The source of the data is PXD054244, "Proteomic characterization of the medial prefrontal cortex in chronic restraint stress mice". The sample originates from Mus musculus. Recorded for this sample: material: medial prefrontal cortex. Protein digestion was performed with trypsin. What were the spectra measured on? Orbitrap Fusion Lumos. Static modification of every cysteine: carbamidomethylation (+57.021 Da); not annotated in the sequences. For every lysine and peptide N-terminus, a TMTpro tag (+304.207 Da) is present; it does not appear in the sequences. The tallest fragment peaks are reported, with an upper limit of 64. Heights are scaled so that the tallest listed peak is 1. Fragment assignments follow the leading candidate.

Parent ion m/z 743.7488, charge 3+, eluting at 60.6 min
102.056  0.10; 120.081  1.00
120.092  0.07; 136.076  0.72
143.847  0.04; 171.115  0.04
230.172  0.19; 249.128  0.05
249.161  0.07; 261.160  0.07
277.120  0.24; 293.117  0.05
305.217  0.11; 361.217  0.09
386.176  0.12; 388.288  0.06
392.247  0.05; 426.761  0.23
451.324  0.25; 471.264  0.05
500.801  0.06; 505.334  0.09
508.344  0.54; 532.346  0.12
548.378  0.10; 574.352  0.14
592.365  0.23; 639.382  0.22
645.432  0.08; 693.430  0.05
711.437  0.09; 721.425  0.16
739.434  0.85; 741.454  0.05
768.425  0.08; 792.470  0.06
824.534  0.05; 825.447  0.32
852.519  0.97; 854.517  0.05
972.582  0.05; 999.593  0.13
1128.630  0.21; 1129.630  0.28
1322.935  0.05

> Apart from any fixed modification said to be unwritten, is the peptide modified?
No, there is none to report.

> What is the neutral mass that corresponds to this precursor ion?
2228.225 Da; that is (m/z − 1.00728) times 3.

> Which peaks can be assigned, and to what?
451.324 = y1; 508.344 = y2; 639.382 = y3; 768.425 = y4; 825.447 = y5; 392.247 = b1; 505.334 = b2; 592.365 = b3; 739.434 = b4; 852.519 = b5; 999.593 = b6; 1128.630 = b7; 574.352 = b3-H2O; 721.425 = b4-H2O; 711.437 = a4; 171.115 = int(IG); 261.160 = int(FL); 277.120 = int(FE); 293.117 = int(EY); 102.056 = immonium E; 120.081 = immonium F; 136.076 = immonium Y; 305.217 = cleaved tag; 1129.630 = b7 iso1

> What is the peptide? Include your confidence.
SLSFLFEYIGEMGK [near certain, 99%]

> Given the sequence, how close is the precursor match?
Expected m/z 743.7422; deviation +8.9 ppm.

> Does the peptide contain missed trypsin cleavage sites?
No, none.

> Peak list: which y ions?
y1, y2, y3, y4 and y5.